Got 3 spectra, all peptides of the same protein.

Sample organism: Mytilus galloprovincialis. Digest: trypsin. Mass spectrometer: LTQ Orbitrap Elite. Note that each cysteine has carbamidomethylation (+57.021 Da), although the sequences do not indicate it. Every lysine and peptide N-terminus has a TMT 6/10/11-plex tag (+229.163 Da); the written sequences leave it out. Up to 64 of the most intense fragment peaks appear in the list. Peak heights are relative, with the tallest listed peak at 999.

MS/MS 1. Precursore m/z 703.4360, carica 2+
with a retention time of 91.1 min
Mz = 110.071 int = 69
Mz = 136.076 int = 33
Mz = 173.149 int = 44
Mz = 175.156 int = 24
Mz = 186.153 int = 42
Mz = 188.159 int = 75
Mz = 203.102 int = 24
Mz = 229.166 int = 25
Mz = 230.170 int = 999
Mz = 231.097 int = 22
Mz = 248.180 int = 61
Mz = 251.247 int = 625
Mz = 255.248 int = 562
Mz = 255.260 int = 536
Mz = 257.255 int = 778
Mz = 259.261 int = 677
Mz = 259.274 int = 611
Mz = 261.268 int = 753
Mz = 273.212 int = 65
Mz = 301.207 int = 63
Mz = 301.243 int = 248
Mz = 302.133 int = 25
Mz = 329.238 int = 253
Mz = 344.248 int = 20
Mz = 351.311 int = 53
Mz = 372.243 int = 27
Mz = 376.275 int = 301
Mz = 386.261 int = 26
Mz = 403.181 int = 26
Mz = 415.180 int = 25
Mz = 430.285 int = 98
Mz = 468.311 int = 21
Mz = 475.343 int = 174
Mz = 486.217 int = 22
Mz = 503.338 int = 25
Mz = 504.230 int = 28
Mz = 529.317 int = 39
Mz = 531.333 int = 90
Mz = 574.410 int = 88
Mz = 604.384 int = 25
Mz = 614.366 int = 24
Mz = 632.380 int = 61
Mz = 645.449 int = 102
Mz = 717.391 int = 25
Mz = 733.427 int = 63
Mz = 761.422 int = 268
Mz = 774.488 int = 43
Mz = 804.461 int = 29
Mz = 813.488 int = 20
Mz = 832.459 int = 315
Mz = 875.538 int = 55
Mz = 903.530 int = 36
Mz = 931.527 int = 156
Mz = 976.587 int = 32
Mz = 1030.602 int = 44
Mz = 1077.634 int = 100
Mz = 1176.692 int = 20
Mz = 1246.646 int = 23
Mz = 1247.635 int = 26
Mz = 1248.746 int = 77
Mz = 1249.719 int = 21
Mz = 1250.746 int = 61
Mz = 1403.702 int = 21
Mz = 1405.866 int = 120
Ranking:
1) VTTTEAVVK	confident
Interpreted peaks:
- 230.170: whole tag
- 832.459: b6
- 376.275: y1
- 761.422: b5
- 329.238: b1
- 301.243: a1
- 475.343: y2
- 931.527: b7
- 1405.866: parent
- 645.449: y4
- 1077.634: y8
- 430.285: b2
- 531.333: b3
- 574.410: y3
- 733.427: a5
- 632.380: b4
- 875.538: y6
- 1030.602: b8
- 774.488: y5
- 903.530: a7
- 976.587: y7
- 804.461: a6
- 403.181: int TTEA
- 503.338: a3
- 604.384: a4
- 302.133: int TEA
- 614.366: b4-H2O

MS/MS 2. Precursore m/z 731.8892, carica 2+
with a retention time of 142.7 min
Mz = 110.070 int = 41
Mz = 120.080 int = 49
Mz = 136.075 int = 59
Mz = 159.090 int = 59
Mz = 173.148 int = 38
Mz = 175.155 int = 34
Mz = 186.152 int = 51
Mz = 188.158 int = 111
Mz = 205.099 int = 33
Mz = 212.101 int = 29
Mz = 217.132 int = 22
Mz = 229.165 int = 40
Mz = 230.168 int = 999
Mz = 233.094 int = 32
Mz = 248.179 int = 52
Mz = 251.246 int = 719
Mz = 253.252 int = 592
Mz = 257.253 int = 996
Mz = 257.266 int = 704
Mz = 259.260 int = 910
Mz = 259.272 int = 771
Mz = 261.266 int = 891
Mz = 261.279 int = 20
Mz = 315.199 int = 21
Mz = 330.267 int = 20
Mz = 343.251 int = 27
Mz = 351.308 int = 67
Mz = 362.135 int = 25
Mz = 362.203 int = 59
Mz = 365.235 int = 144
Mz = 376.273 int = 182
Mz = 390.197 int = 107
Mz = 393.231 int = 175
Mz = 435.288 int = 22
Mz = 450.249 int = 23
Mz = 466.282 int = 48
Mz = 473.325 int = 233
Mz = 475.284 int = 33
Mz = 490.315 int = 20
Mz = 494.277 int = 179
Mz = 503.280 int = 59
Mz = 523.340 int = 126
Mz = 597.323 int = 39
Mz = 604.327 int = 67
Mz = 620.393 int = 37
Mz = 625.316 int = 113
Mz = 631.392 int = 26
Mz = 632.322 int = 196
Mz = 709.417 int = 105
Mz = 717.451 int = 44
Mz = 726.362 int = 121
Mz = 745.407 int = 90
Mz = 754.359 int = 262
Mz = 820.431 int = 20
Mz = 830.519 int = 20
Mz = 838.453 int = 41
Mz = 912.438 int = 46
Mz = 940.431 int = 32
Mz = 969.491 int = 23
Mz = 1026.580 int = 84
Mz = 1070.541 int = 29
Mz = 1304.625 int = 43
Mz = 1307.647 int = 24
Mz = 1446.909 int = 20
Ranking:
1) YTMEWFK	confident
Interpreted peaks:
- 230.168: whole tag
- 754.359: b4
- 376.273: y1
- 494.277: b2
- 393.231: b1
- 365.235: a1
- 523.340: y2
- 726.362: a4
- 625.316: b3
- 709.417: y3
- 136.075: Imm-Y
- 159.090: Imm-W
- 120.080: Imm-F
- 466.282: a2
- 912.438: a5
- 838.453: y4
- 597.323: a3
- 940.431: b5
- 1070.541: y6
- 969.491: y5

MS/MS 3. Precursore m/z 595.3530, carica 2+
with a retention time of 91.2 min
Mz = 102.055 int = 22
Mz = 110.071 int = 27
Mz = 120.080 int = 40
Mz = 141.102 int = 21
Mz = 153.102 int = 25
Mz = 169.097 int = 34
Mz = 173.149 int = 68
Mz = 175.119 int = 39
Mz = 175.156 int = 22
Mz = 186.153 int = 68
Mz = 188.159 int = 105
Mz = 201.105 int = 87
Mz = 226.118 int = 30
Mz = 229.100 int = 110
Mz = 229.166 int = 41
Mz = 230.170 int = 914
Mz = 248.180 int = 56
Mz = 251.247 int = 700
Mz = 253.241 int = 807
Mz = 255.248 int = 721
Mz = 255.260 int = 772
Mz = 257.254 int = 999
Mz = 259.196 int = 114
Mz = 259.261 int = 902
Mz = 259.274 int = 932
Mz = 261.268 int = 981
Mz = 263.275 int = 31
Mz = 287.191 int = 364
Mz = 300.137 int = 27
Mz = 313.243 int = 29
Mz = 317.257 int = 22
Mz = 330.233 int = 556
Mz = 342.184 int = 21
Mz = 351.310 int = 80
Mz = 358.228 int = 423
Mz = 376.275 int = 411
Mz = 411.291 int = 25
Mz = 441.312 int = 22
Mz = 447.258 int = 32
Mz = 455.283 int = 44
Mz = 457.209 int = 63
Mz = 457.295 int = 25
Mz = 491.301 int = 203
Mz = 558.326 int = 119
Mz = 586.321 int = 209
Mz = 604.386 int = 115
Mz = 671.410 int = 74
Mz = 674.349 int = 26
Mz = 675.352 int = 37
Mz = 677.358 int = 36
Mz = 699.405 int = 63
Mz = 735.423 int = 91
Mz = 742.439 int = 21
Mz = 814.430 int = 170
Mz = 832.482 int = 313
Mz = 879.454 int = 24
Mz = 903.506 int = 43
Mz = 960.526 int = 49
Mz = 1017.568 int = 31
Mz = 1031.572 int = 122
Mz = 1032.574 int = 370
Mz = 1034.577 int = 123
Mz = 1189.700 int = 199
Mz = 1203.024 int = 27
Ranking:
1) GAPMIDK	confident
Interpreted peaks:
- 230.170: whole tag
- 330.233: a2
- 358.228: b2
- 376.275: y1
- 287.191: b1
- 832.482: y5
- 586.321: b4
- 491.301: y2
- 1189.700: parent
- 814.430: b6
- 558.326: a4
- 604.386: y3
- 259.196: a1
- 735.423: y4
- 671.410: a5
- 699.405: b5
- 457.209: int PMID
- 455.283: b3
- 300.137: int APM
- 342.184: int PMI

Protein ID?
Ig-like domain-containing protein (MGAL_10B063123, A0A8B6C7W9).

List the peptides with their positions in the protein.
VTTTEAVVK (121-129), YTMEWFK (158-164), GAPMIDK (218-224).

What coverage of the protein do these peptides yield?
Of the 377 residues in the protein, the peptides cover 23, or 6%.